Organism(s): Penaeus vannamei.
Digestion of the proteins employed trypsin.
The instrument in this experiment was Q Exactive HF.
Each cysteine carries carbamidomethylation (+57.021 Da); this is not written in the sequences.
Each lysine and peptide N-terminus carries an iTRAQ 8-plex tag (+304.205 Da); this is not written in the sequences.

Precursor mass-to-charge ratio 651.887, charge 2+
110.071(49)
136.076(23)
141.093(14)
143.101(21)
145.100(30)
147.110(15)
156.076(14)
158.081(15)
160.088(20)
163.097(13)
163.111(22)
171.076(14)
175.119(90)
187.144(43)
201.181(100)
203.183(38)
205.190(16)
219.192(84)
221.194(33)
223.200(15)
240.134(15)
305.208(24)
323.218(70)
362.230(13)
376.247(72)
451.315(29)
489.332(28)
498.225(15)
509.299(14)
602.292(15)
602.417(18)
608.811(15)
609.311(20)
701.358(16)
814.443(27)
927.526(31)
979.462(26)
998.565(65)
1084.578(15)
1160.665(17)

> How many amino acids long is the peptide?
Length: 9 residues.

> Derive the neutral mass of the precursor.
A neutral mass of 1301.759 Da follows from (m/z − 1.00728) × 2.

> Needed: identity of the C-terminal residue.
R = arginine.

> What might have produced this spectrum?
{"AILVSPQDR": 0.99}

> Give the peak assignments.
175.12 is y1 | 376.25 is b1 | 489.33 is b2 | 602.29 is y5 | 602.42 is b3 | 701.36 is y6 | 814.44 is y7 | 927.53 is y8

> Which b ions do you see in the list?
b1, b2 and b3.

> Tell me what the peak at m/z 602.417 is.
m/z 602.417 is labelled b3, which refers to the first 3 residues (AIL), charge 1+.

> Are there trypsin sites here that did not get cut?
Zero missed sites.